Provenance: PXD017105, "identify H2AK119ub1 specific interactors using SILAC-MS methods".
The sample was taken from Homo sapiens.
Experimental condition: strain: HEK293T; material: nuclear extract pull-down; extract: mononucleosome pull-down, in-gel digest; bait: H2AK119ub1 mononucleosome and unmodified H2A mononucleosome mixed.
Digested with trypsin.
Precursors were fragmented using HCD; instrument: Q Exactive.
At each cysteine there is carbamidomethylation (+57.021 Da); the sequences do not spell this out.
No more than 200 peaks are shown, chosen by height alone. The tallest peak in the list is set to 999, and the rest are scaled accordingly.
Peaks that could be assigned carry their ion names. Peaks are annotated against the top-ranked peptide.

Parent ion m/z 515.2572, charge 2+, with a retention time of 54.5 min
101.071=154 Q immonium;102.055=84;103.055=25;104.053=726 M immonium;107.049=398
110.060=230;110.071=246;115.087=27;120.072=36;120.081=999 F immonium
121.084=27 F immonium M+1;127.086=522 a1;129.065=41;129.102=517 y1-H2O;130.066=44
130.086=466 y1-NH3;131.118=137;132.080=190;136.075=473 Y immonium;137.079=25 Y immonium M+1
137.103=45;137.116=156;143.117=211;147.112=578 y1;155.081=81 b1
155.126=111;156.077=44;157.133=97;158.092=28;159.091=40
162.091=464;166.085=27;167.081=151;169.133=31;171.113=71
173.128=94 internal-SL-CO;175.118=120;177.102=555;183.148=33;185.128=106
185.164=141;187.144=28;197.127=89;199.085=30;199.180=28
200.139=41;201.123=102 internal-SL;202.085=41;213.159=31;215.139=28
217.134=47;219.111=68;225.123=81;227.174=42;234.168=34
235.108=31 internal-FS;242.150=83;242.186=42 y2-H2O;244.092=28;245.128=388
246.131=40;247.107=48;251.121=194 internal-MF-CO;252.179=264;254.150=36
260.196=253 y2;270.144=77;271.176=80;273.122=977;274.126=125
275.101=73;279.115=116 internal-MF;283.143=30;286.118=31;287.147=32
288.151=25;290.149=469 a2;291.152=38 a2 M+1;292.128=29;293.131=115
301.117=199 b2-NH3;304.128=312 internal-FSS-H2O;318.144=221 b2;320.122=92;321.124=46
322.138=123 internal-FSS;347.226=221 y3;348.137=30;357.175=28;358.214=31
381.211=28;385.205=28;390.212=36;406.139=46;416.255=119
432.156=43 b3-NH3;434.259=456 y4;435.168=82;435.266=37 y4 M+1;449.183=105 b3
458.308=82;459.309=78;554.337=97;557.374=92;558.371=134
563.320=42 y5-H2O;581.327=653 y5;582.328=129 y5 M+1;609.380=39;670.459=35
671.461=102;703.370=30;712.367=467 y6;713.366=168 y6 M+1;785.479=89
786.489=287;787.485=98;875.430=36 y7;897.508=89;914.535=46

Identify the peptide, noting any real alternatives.
(+26.02)-QYMFSSLK
Confidence in the match: very likely, 90%
Other possibilities: none close

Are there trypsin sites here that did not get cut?
No, none.